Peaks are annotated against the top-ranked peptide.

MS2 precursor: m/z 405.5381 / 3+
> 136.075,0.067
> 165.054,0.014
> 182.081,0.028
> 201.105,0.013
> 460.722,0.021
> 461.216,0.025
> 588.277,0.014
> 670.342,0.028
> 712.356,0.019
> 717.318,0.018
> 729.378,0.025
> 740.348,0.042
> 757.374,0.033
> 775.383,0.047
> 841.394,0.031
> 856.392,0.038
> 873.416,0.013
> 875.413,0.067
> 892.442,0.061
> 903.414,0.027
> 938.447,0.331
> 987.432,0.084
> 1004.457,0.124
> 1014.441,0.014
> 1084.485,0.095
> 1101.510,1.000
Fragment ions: 182.081 (y1), 588.277 (y4), 717.318 (y5), 873.416 (y6), 1004.457 (y7), 1101.510 (y8), 856.392 (y6-NH3), 987.432 (y7-NH3), 1084.485 (y8-NH3), 670.342 (int PMRER), 757.374 (int PMRERS), 136.075 (imm. Y)
Assignment: LPMRERSYY
Reliability: 0.99
Molecular formula: C54H83N15O15S | Error: +0.9 ppm | Cleavages seen: 6 of 8 | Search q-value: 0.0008 | Protein: Signal recognition particle subunit SRP72 (SRP72, O76094) | Neutral mass: 1213.592 Da

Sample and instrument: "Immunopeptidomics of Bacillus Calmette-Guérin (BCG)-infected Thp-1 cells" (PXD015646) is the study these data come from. The sample: organism: Homo sapiens infected with Mycobacterium bovis BCG; strain: THP-1; material: macrophage-like cells (PMA-differentiated); treatment: infection with BCG-GFP; extract: HLA class I-bound peptides (W6/32 immunoprecipitation); fraction: pooled odd HPLC fractions. Undigested sample; no protease applied. Data were collected on Orbitrap Fusion Lumos.